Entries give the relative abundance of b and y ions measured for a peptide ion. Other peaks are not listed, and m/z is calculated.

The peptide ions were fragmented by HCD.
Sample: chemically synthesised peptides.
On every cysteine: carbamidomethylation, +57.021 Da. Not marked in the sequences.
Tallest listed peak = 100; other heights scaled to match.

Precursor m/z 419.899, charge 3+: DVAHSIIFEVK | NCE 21
147.113,15.4 [y1] 215.103,26.1 [b2]
246.181,34.0 [y2] 261.650,6.8 [y4^2]
318.192,6.6 [y5^2] 375.224,8.0 [y3]
486.779,6.0 [y8^2] 510.231,8.4 [b5]
522.292,100.0 [y4] 522.298,100.0 [y9^2]
623.315,22.2 [b6] 635.376,19.3 [y5]
736.399,5.3 [b7] 835.492,14.2 [y7]

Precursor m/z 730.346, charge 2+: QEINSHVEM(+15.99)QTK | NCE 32
147.113,36.9 [y1] 248.160,55.3 [y2]
258.108,100.0 [b2] 355.167,2.9 [b6^2]
371.193,34.7 [b3] 376.219,16.7 [y3]
444.716,16.1 [y7^2] 469.222,2.6 [b8^2]
485.235,6.1 [b4] 488.232,18.3 [y8^2]
523.254,39.3 [y4] 542.740,6.5 [b9^2]
545.253,32.2 [y9^2] 572.267,3.9 [b5]
601.795,53.6 [y10^2] 606.769,3.1 [b10^2]
652.297,68.1 [y5] 657.293,12.0 [b11^2]
666.317,18.2 [y11^2] 709.326,14.8 [b6]
751.365,61.9 [y6] 808.395,16.5 [b7]
888.424,53.3 [y7] 937.437,14.7 [b8]
975.456,50.5 [y8] 1084.473,10.2 [b9]
1089.499,61.0 [y9] 1202.583,33.1 [y10]
1212.531,3.6 [b10] 1313.579,3.1 [b11]
1331.626,3.0 [y11]

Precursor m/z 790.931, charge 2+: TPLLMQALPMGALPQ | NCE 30
147.076,23.0 [y1] 244.129,100.0 [y2]
357.213,4.3 [y3] 425.276,2.7 [b4]
556.316,2.4 [b5] 713.365,3.1 [y7]
755.412,12.6 [b7] 868.496,20.1 [b8]
1224.648,5.6 [b12]

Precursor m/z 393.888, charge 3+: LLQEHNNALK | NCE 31
147.113,100.0 [y1] 227.175,17.1 [b2]
260.197,34.7 [y2] 331.234,10.2 [y3]
348.693,34.6 [y6^2] 413.214,12.9 [y7^2]
425.214,3.5 [b7^2] 445.277,18.2 [y4]
477.244,7.4 [y8^2] 533.786,39.3 [y9^2]
559.320,52.5 [y5] 696.379,55.3 [y6]
825.421,52.2 [y7] 920.458,9.5 [b8]
953.480,4.1 [y8]